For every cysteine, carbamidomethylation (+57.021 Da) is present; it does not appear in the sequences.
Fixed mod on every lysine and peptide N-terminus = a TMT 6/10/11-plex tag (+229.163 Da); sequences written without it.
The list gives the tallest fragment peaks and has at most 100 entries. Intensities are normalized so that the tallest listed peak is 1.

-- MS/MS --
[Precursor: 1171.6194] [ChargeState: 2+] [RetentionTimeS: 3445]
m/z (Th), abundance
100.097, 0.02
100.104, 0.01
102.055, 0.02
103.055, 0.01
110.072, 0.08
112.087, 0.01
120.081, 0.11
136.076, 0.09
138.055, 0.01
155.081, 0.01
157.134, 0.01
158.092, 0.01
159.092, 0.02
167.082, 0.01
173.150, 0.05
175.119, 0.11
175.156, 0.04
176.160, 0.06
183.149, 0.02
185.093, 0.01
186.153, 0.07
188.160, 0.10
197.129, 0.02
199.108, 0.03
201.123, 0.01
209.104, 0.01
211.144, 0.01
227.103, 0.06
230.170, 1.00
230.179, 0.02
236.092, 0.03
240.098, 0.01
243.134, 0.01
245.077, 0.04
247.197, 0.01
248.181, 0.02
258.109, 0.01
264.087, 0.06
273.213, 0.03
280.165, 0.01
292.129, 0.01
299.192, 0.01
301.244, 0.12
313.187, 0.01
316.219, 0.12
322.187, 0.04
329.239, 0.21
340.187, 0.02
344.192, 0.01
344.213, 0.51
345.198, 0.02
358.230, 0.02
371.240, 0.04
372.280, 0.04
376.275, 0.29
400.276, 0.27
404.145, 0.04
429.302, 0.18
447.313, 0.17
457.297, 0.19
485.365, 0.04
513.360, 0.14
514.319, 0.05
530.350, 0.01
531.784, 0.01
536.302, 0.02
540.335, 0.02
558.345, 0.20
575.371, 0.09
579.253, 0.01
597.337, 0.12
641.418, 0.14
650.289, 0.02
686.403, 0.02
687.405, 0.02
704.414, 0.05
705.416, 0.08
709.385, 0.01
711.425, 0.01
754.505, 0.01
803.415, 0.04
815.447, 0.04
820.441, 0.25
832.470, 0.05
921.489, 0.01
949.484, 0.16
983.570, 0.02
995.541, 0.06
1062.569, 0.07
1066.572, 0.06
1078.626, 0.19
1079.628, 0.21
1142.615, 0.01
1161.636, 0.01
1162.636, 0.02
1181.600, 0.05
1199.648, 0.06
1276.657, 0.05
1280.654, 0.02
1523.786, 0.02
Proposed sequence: NITFDELVDAYQEQAK
Confidence: almost certain, 99%
Calculated mass: 2341.2207 Da; Precursor error: +1.5 ppm; Explained intensity: 58%; Bonds covered: 15 of 15; Species: Mus musculus; Precursor neutral mass: 2341.224 Da
Fragment matches:
102.055  E immonium
120.081  F immonium
136.076  Y immonium
230.170  tag ion
240.098  int QE-18
243.134  int EL
245.077  int DE
258.109  int QE
292.129  int YQ
316.219  a1
344.213  b1
376.275  y1
429.302  a2
447.313  y2
457.297  b2
530.350  a3
540.335  b3-18
558.345  b3
575.371  y3
686.403  y4-18
687.405  b4-18
704.414  y4
705.416  b4
803.415  b5-17
815.447  y5-17
820.441  b5
832.470  y5
921.489  a6
949.484  b6
995.541  y6
1062.569  b7
1066.572  y7
1161.636  b8
1162.636  b8 13C
1181.600  y8
1276.657  b9

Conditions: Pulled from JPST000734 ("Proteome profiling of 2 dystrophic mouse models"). The analysed material came from Mus musculus. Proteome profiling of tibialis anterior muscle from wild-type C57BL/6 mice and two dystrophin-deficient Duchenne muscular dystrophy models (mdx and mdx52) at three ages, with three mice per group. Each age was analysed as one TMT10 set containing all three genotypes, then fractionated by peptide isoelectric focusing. Proteins were proteolysed with trypsin. The peptide ions were fragmented by HCD; the mass spectrometer was Q Exactive.